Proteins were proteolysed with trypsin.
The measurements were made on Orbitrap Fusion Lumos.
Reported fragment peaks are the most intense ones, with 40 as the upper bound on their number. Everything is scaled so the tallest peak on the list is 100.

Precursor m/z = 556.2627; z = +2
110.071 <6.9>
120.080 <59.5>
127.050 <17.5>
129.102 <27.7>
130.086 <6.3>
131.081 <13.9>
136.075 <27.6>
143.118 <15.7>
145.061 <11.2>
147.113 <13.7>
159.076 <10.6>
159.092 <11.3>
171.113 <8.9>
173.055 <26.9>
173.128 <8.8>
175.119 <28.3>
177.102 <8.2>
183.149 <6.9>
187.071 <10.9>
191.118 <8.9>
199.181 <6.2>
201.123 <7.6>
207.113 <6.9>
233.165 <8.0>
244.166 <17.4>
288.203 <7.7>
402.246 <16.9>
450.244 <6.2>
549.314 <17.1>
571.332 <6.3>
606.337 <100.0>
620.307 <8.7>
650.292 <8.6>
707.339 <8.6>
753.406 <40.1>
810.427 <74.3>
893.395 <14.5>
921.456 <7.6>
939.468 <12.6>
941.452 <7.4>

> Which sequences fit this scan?
- GDEGFGFNIR (99%)

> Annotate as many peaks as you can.
120.080 F immonium, 145.061 a2, 159.076 internal EG-CO, 173.055 b2, 175.119 y1, 187.071 internal EG, 288.203 y2, 402.246 y3, 549.314 y4, 606.337 y5, 753.406 y6, 810.427 y7, 921.456 y8-H2O, 939.468 y8

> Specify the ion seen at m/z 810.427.
At m/z 810.427: y7, corresponding to the last 7 residues (GFGFNIR), charge 1+.

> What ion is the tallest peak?
The peak at m/z 606.337 comes from y5, that is, the last 5 residues (GFNIR), charge 1+.

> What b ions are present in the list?
b2.

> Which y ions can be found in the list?
y1, y2, y3, y4, y5, y6, y7 and y8.